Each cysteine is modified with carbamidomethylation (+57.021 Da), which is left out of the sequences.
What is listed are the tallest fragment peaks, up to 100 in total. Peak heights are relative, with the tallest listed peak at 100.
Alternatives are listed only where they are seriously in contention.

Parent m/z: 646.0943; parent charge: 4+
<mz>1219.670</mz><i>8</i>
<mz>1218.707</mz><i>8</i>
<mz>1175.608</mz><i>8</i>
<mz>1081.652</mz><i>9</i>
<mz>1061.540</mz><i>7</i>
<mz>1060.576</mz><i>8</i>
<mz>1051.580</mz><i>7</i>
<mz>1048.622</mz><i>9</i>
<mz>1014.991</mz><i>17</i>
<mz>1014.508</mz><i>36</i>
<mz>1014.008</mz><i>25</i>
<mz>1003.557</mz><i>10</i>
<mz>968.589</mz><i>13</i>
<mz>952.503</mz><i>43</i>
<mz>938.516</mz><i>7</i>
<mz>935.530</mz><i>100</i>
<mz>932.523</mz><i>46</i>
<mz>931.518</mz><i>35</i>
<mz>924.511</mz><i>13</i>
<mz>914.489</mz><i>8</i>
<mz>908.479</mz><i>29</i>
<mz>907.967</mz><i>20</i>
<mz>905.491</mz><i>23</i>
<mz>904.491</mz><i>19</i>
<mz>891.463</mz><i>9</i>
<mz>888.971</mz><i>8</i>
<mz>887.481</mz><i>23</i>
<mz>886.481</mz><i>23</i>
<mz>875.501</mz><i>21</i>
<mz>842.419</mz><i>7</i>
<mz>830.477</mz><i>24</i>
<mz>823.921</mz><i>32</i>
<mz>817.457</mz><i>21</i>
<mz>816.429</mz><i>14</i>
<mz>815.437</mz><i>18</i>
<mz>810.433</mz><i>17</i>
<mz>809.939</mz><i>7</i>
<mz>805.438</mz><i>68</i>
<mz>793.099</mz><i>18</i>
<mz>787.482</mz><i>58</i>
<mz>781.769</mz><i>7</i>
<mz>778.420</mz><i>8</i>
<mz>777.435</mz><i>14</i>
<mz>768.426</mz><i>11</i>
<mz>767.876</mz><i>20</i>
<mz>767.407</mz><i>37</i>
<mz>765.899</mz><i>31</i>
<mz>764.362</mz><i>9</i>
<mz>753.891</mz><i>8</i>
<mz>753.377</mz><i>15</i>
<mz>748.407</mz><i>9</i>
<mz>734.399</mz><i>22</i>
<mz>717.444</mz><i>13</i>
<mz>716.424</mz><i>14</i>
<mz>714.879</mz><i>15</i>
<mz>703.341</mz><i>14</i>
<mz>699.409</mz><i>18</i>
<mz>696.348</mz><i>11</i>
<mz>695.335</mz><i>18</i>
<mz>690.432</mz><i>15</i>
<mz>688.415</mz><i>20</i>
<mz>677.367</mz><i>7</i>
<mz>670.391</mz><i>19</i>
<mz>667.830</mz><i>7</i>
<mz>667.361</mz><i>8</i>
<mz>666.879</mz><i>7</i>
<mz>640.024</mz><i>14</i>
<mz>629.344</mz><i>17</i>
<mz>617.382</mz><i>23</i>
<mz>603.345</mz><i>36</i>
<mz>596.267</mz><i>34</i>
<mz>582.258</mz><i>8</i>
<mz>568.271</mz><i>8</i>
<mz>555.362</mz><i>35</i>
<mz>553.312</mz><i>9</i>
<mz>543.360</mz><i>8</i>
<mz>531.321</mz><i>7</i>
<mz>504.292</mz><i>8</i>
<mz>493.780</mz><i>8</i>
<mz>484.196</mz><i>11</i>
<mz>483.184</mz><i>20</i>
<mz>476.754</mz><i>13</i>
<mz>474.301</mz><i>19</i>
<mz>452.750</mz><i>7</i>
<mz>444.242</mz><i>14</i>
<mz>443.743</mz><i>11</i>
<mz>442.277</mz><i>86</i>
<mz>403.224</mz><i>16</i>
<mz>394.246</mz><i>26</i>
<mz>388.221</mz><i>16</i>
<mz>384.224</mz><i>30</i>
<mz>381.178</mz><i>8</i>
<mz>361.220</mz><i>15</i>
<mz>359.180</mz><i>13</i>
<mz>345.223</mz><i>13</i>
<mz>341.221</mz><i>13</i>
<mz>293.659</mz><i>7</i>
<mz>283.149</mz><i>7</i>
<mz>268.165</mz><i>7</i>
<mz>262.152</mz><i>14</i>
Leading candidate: FRPYLGAFVSEEHLPAPDLPVAR 0.99
Molecular formula: C121H181N31O32 | Precursor error: -0.3 ppm | Backbone bonds with an ion: 11 of 22 | Protein match: Beta-ketoacyl synthase N-terminal domain-containing protein (MXAN_2097, Q1DAJ8) | Protein positions: 44-66 | Precursor neutral mass: 2580.348 Da | Residues whose order the peaks leave open: F1-G6, S10-H13, P15-A16, V21-R23
Ion assignments: 345.223 (y3+ +VAR) | 442.277 (y4+ +P) | 555.362 (y5+ +L) | 670.391 (y6+ +D) | 384.224 (y7++ +P) | 935.530 (y9+ +PA) | 1048.622 (y10+ +L) | 765.899 (y14++) | 815.437 (y15++ +V) | 888.971 (y16++ +F) | 734.399 (b6+) | 805.438 (b7+ +A) | 403.224 (b7++) | 952.503 (b8+ +F) | 476.754 (b8++) | 1051.580 (b9+ +V) | 823.921 (b14++) | 907.967 (b16++ +PA) | 1014.008 (b18++ +PD) | 1061.540 (b19-H2O++) | 924.511 (a8+) | 268.165 (int(PVA)) | 381.178 (int(PAPD)) | 483.184 (int(SEEH)) | 1014.508 (b18++ isotope)
Another precursor seems to contribute: RLAYLAESVTNLELVSR (3+, m/z 645.36): 262.152 (y2+) | 361.220 (y3+) | 474.301 (y4+) | 504.292 (b4+) | 603.345 (y5+) | 617.382 (b5+) | 688.415 (b6+) | 817.457 (b7+) | 830.477 (y7+) | 904.491 (b8+) | 931.518 (y8+) | 1003.557 (b9+)

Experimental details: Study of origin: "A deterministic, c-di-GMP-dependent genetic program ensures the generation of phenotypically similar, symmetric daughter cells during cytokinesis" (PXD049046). This one is from Myxococcus xanthus. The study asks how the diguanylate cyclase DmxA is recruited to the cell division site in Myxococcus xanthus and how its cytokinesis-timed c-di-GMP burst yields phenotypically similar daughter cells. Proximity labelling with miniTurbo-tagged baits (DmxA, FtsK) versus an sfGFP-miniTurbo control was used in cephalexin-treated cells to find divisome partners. Recorded for this sample: material: cells; treatment: biotin 100 µM and cephalexin 35 µg/ml; time: 4 h; medium: 1% CTT liquid medium; extract: streptavidin enrichment of biotinylated proteins, on-bead tryptic digest. For digestion, trypsin was used. Data were collected with HCD fragmentation on Orbitrap Exploris 480.